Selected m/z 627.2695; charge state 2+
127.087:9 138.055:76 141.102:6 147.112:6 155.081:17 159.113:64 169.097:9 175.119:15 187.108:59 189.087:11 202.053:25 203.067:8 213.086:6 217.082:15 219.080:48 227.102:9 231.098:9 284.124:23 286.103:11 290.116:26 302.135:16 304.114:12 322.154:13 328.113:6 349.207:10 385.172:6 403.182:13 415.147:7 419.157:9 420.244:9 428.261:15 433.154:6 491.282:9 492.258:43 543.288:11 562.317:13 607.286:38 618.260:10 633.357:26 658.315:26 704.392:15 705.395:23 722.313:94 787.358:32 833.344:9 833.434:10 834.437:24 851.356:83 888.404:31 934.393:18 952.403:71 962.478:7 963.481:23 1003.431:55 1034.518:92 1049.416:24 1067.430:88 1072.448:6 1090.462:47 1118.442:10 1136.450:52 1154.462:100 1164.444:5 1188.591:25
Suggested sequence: VSDTEDDGIM(ox)R
Posterior probability: 0.99
Molecular formula: C48H80N14O23S; Calculated mass: 1252.5241 Da; Matched intensity: 68%; Backbone bonds with an ion: 9 of 10; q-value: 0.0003; Precursor neutral mass: 1252.524 Da
Peak annotations: 175.12: y1, 322.15: y2, 492.26: y4, 607.29: y5, 722.31: y6, 851.36: y7, 952.40: y8, 1067.43: y9, 1154.46: y10, 187.11: b2, 302.14: b3, 403.18: b4, 428.26: y4-CH4SO, 543.29: y5-CH4SO, 658.32: y6-CH4SO, 787.36: y7-CH4SO, 833.34: y7-H2O, 888.40: y8-CH4SO, 934.39: y8-H2O, 1003.43: y9-CH4SO, 1049.42: y9-H2O, 1090.46: y10-CH4SO, 1136.45: y10-H2O, 169.10: b2-H2O, 284.12: b3-H2O, 385.17: b4-H2O, 159.11: a2, 618.26: precursor-H2O^2+, 189.09: DT-CO internal, 203.07: SD internal, 213.09: TE-H2O internal, 217.08: DT internal, 231.10: TE internal, 286.10: SDT-H2O internal, 304.11: SDT internal, 433.15: SDTE internal

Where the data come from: Sample species: Nicotiana benthamiana. The sample: material: leaf nuclear fractions and isolated Cajal bodies; extract: fluorescence-activated sorted nuclei and particles, crosslink reversed; method: label-free, Orbitrap Exploris 480, top20 HCD; pooled peak list. Digestion of the proteins employed trypsin. These are deconvoluted peaks, so an ion of higher charge, the precursor included, can appear at its 1+ m/z.